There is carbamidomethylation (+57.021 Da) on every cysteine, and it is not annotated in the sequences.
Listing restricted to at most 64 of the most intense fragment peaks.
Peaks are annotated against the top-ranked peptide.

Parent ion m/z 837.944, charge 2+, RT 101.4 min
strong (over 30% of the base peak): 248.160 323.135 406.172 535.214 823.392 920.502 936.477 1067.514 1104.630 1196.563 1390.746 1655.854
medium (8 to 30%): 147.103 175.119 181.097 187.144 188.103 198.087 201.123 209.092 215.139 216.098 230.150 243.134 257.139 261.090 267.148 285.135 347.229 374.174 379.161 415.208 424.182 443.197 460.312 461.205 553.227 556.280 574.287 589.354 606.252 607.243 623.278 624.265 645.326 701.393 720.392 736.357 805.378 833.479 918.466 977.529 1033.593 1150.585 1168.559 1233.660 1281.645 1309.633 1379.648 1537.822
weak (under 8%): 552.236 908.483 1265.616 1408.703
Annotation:
  248.160 y2
  347.229 y3
  460.312 y4
  589.354 y5
  720.392 y6
  833.479 y7
  920.502 y8
  1033.593 y9
  1104.630 y10
  230.150 y2-H2O
  209.092 b2-NH3
  323.135 b3-NH3
  424.182 b4-NH3
  552.236 b5-H2O
  553.227 b5-NH3
  623.278 b6-H2O
  624.265 b6-NH3
  736.357 b7-H2O
  823.392 b8-H2O
  936.477 b9-H2O
  1067.514 b10-H2O
  1196.563 b11-H2O
  1309.633 b12-H2O
  1408.703 b13-H2O
  188.103 int NT-CO
  198.087 int NT-H2O
  201.123 int LS
  215.139 int EL-CO
  216.098 int NT
  243.134 int EL
  261.090 int ME
  374.174 int LME
  461.205 int SLME
Proposed peptide: QPNTEALSLMELVTK picked at isotope +1, probability 90%
PTMs: none | Calculated monoisotopic mass: 1672.8706 Da | Bonds covered: 9 of 14 | Neutral mass: 1673.873 Da (M+1 peak)

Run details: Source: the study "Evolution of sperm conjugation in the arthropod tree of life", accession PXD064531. Conditions of this sample: organism: Cuerna striata; material: spermatostyles (pooled from several males); extract: SDS-PAGE gel slice, in-gel tryptic digest; fraction: gel slice 2. Cleavage enzyme: trypsin. Mass spectrometer used: Orbitrap Fusion Lumos.